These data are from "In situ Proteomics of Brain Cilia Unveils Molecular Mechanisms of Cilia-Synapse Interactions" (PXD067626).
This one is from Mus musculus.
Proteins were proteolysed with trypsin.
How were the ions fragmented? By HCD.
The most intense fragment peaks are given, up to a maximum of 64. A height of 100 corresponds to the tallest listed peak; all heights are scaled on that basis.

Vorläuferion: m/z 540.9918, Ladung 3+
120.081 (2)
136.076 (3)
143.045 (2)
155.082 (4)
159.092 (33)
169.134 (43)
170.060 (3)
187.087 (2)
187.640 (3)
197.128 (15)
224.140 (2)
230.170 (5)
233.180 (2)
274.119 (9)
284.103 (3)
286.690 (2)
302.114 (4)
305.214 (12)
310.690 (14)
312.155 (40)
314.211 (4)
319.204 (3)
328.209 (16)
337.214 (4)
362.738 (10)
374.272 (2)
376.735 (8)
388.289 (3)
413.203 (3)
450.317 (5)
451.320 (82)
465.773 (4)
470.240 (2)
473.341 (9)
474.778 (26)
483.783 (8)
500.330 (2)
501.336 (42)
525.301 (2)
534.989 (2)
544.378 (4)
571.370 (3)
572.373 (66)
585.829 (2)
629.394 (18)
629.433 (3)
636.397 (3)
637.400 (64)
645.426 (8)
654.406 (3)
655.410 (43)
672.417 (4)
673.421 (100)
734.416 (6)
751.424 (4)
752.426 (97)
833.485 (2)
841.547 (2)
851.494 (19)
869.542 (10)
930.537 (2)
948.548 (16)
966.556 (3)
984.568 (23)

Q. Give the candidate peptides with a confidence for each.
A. [+304.2071]-PVATPVDWK[+304.2071], 99%

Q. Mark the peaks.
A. y1 451.320 | y2 637.400 | y2++ 319.204 | y3 752.426 | y4 851.494 | y5 948.548 | y5++ 474.778 | y6++ 525.301 | b2 501.336 | b3 572.373 | b4 673.421 | b6 869.542 | b7 984.568 | y2-NH3++ 310.690 | y3-H2O 734.416 | y4-H2O 833.485 | y5-H2O 930.537 | y5-H2O++ 465.773 | b4-H2O 655.410 | b7-H2O 966.556 | a1 374.272 | a2 473.341 | a3 544.378 | a4 645.426 | a6 841.547 | precursor-H2O+++ 534.989 | internal-PV-CO 169.134 | internal-PV 197.128 | internal-DW-CO 274.119 | internal-DW 302.114 | internal-PVD 312.155 | internal-TPVD 413.203 | Imm-W 159.092 | intact tag 305.214